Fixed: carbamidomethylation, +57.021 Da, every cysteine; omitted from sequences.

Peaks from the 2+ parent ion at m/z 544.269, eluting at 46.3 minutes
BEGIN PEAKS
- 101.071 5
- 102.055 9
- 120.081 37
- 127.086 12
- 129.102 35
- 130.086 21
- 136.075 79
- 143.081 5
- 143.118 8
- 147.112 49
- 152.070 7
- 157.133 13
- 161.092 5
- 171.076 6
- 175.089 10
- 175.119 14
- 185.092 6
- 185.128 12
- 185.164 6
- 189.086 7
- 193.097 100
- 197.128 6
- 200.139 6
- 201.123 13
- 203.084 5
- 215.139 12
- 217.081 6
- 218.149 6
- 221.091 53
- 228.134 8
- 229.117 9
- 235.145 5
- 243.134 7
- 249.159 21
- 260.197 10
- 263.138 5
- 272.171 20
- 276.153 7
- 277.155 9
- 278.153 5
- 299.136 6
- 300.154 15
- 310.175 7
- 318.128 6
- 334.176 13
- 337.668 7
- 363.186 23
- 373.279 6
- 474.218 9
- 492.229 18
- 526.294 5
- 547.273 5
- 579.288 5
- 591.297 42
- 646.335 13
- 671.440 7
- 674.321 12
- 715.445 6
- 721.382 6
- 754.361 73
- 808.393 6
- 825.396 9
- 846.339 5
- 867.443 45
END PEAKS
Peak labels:
* 147.112 = y1 +K
* 276.153 = y2 +E
* 363.186 = y3 +S
* 492.229 = y4 +E
* 591.297 = y5 +V
* 754.361 = y6 +Y
* 867.443 = y7 +L
* 221.091 = b2 +GY
* 334.176 = b3 +L
* 129.102 = y1-H2O
* 130.086 = y1-NH3
* 474.218 = y4-H2O
* 203.084 = b2-H2O
* 193.097 = a2
* 189.086 = ES-CO internal
* 201.123 = VE-CO internal
* 217.081 = ES internal
* 229.117 = VE internal
* 235.145 = YV-CO internal
* 249.159 = YL-CO internal
* 263.138 = YV internal
* 277.155 = YL internal
* 102.055 = imm E
* 136.075 = imm Y
Assignment: GYLYVESEK
Match confidence: high
Mods: none; Elemental formula: C50H74N10O17; Calculated monoisotopic mass: 1086.5233 Da; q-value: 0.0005; Neutral mass: 1086.523 Da

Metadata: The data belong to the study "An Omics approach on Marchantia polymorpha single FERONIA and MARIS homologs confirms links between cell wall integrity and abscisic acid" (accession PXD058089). The biological source of the sample is Marchantia polymorpha. Sample details: run type: fraction series; material: thallus with rhizoids; pooled conditions: Tak-1, Tak-2, Mpfer-1, Mpmri-1; extract: strong cation exchange fractionation; fraction: SCX fraction 5. Protease used: trypsin. Fragment spectra were generated by HCD and measured on Q Exactive Plus.